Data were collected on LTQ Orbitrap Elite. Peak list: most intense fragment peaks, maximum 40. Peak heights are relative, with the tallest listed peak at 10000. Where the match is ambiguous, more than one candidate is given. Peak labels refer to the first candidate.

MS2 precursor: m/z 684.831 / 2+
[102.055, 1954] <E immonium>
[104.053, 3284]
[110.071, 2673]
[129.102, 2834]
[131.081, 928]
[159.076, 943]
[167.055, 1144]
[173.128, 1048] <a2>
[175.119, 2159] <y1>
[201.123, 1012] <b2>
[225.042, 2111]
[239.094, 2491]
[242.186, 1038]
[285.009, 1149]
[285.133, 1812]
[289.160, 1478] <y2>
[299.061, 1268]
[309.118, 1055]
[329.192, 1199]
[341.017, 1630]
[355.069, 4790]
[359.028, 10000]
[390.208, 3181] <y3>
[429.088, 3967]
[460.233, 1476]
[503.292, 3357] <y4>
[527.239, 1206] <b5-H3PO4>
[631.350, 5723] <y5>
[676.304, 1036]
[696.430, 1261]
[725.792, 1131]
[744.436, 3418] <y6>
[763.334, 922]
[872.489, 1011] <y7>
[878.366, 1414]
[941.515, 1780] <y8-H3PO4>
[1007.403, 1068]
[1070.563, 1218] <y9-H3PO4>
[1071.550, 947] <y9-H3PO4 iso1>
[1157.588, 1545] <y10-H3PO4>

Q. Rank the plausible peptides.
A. ISES[Phospho]QIQLTNR
Conf.: near certain
Alternative assignments: -

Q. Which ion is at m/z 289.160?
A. m/z 289.160 is y2: the last 2 residues (NR), charge 1+.

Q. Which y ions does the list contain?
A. y1, y2, y3, y4, y5, y6 and y7.

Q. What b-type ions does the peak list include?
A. b2.